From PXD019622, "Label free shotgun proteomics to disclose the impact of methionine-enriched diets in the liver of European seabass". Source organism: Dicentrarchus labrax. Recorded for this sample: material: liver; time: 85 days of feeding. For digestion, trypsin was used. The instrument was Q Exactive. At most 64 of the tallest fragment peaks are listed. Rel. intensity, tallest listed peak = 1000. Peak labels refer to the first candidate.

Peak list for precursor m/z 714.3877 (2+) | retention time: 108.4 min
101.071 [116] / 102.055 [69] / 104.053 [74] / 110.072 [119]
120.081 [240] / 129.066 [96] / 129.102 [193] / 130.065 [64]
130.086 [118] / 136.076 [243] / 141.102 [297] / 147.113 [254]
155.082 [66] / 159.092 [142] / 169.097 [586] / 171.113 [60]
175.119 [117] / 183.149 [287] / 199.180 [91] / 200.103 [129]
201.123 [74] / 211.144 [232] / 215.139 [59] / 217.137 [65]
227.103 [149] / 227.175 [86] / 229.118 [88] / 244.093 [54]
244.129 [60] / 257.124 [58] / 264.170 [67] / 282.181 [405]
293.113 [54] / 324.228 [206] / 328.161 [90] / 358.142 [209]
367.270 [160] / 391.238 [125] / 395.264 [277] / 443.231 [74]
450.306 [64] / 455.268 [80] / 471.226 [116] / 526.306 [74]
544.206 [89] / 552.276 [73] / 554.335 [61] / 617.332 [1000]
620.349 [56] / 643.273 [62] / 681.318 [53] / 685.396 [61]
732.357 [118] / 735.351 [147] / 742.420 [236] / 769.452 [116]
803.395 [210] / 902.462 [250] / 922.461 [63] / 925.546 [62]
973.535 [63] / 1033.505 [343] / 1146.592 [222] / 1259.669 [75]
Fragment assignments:
102.06  imm. E
104.05  imm. M
129.10  y(1)-H2O
130.09  y(1)-NH3
141.10  a(2)
147.11  y(1)
169.10  b(2)
171.11  internal VA
183.15  internal PI-CO
199.18  internal IL-CO
211.14  internal PI
227.10  internal PE
227.18  internal IL
264.17  b(3)-H2O
282.18  b(3)
324.23  internal PIL
358.14  internal PEM
367.27  a(4)
391.24  y(3)
395.26  b(4)
455.27  internal PILM
471.23  internal PEMI
526.31  b(5)
554.34  internal PILMV
617.33  y(5)
732.36  y(6)
803.40  y(7)
902.46  y(8)
1033.51  y(9)
1146.59  y(10)
1259.67  y(11)
Best hit: APILMVADPEMIK
Chance of being right: 0.99
Alternative assignments: none close
Theoretical neutral mass: 1426.7564 Da
Precursor error: +3.1 ppm
Share of listed intensity explained: 67%
Taxon: Dicentrarchus labrax
Observed mass: 1426.761 Da
Stretches of unproven order: A1-P2, P9-E10, M11-I12